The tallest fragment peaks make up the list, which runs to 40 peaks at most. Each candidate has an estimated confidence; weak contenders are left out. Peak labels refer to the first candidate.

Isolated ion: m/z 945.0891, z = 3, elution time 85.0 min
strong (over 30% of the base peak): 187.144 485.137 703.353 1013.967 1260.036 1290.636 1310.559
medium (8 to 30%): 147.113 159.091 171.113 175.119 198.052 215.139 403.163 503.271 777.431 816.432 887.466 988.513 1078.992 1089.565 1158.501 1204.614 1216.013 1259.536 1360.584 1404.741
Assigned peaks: y1 (147.113), imm W (159.091), a2 (187.144), b2 (215.139), int. EC(cam)L (403.163), y6 (777.431), y16^2 (1013.967), y18^2 (1158.501), y19^2 (1216.013), y20^2 (1259.536), y20^2+i (1260.036), y22^2 (1360.584)
Suggested sequence: LTTSDC(cam)EC(cam)LFQAEDRDDMLSWIK
Estimated confidence: 0.90
Also possible: none
PTMs: carbamidomethylation on C6 and carbamidomethylation on C8
Formula: C119H185N31O43S3
Bond coverage: 8 of 22
Protein match: Rho GTPase-activating protein 21 (Arhgap21, Q6DFV3)
Location: 1005-1027
Taxon: Mus musculus
Residues whose order the peaks leave open: C6-E7, C8-D17, M18-I22

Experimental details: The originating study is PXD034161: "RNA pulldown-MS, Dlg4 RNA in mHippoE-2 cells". Sample source (organism): Mus musculus. Sample conditions: strain: mHippoE-2; material: hippocampal cell line lysate; extract: RNA pulldown, streptavidin-agarose, biotin elution. The protease here was trypsin. The spectra were recorded on Q Exactive HF.